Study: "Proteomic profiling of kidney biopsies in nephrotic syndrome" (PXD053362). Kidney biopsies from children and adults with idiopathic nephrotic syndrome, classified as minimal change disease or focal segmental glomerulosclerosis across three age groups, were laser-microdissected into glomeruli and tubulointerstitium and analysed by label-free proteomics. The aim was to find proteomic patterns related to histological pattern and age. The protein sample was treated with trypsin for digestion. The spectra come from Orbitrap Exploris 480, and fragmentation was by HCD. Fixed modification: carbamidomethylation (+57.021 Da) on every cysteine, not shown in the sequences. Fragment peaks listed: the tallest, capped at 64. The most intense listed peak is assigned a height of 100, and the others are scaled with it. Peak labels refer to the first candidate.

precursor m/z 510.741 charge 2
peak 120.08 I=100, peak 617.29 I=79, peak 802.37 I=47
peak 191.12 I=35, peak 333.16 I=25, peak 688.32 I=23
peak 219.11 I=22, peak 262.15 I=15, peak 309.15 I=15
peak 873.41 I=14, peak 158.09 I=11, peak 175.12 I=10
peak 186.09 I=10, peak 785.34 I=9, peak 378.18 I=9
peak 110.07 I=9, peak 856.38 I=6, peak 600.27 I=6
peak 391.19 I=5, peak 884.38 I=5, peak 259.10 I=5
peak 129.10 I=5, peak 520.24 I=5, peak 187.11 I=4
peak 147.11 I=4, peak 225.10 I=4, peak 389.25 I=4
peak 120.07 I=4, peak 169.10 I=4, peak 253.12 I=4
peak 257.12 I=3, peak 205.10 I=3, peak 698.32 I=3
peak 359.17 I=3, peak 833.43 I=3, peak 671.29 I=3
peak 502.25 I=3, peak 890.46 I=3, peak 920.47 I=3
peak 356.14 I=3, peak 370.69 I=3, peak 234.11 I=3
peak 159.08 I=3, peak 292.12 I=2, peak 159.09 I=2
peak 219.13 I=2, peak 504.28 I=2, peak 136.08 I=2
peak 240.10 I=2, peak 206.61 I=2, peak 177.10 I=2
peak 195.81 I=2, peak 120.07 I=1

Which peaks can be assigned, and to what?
{"y1 +R": 175.12, "y2 +S": 262.15, "y3 +E": 391.19, "y4 +E": 520.24, "y5 +P": 617.29, "y5++": 309.15, "y6 +A": 688.32, "y7 +N": 802.37, "y8 +A": 873.41, "b2 +FA": 219.11, "b3 +N": 333.16, "y1-NH3": 158.09, "y5-NH3": 600.27, "y6-NH3": 671.29, "y7-NH3": 785.34, "y8-NH3": 856.38, "a2": 191.12, "int. AP": 169.10, "int. AN": 186.09, "int. ANA": 257.12, "int. PEE": 356.14, "imm(F)": 120.08}

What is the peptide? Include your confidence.
FANAPEESR (confidence 99%)

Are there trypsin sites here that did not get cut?
Zero missed sites.